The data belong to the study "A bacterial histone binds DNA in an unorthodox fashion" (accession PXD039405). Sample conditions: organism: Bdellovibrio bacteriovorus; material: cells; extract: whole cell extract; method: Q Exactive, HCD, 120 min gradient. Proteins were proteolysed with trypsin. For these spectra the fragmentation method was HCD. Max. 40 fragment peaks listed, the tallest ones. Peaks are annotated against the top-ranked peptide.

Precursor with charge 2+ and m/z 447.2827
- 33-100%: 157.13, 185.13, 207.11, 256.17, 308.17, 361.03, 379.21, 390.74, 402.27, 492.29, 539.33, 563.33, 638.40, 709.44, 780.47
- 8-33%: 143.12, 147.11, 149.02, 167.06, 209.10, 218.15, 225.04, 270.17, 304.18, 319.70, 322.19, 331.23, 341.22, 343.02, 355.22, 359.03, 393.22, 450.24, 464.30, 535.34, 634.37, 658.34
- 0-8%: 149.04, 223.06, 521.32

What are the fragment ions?
147.11 is y1 +K, 218.15 is y2 +A, 331.23 is y3 +L, 402.27 is y4 +A, 539.33 is y5 +H, 270.17 is y5 2+, 638.40 is y6 +V, 319.70 is y6 2+, 709.44 is y7 +A, 355.22 is y7 2+, 780.47 is y8 +A, 390.74 is y8 2+, 185.13 is b2 +LA, 256.17 is b3 +A, 492.29 is b5 +VH, 563.33 is b6 +A, 157.13 is a2, 464.30 is a5, 535.34 is a6, 209.10 is int. HA, 308.17 is int. AVH, 322.19 is int. HAL, 379.21 is int. AAVH, 393.22 is int. HALA

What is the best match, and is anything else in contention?
LAAVHALAK
Certainty: 99%
Next best: nothing close

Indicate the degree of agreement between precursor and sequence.
The calculated value is m/z 447.2820, and the resulting error is +1.6 ppm.

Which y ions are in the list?
y1, y2, y3, y4, y5, y6, y7 and y8.